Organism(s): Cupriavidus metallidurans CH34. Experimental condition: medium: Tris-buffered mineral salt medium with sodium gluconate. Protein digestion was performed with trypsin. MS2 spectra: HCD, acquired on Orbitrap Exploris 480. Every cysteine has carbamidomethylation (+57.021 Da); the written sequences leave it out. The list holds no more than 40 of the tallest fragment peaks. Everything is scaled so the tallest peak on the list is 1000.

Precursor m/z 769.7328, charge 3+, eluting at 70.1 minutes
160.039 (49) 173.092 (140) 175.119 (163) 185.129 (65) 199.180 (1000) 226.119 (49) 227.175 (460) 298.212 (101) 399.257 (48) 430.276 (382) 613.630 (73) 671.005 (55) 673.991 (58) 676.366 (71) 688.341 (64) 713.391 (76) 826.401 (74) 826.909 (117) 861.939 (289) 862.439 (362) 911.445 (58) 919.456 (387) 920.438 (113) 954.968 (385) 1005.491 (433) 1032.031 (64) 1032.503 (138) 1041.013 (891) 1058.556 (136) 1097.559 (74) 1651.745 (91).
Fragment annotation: 175.119 y1 +R, 430.276 y4 +ALA, 713.391 y7 +PAD, 1058.556 y10 +PFT, 676.366 y12++ +HR, 861.939 y16++, 919.456 y17++ +D, 954.968 y18++ +A, 1005.491 y19++ +T, 1041.013 y20++ +A, 1097.559 y21++ +I, 227.175 b2 +LI, 298.212 b3 +A, 399.257 b4 +T, 1032.503 y20-NH3++, 199.180 a2, 173.092 int(AT), 185.129 int(IA), 862.439 y16++ iso1
Ranking:
#1 LIATADADGQHRPFTPADALAR | firm
Modified residues: none; Bonds covered: 11 of 21; Taxon: Cupriavidus metallidurans; Measured neutral mass: 2306.177 Da